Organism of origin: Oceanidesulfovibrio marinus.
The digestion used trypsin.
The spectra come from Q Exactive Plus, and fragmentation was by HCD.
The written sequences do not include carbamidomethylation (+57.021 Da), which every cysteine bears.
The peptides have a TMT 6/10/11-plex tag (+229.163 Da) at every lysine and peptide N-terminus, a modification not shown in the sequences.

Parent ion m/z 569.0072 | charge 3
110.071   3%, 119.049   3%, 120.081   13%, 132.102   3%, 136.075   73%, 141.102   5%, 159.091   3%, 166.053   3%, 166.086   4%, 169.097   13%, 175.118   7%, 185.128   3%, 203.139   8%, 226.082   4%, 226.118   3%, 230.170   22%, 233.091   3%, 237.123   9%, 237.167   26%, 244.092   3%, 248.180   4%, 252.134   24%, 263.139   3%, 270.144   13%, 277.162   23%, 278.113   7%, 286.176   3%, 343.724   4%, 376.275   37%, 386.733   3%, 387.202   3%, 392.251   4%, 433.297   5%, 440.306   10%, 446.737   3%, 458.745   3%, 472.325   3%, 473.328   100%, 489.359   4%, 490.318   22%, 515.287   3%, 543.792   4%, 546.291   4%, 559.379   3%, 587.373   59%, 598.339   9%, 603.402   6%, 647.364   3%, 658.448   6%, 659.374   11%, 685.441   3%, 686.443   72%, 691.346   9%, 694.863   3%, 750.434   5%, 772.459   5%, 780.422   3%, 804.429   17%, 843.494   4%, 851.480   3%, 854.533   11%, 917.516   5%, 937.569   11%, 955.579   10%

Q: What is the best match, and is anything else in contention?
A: PIFVPATYNPK (confidence 99%)

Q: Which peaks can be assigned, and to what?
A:
mz,ion
376.275,y1
473.328,y2
237.167,y2^2+
750.434,y4
851.480,y5
440.306,b2
587.373,b3
686.443,b4
854.533,b6
955.579,b7
937.569,b7-18
559.379,a3
658.448,a4
141.102,int PA-28
169.097,int PA
252.134,int PAT-18
270.144,int PAT
278.113,int YN
120.081,immonium F
136.075,immonium Y
230.170,cleaved tag

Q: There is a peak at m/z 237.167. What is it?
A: m/z 237.167 is identified as y2^2+, representing the last 2 residues (PK), charge 2+.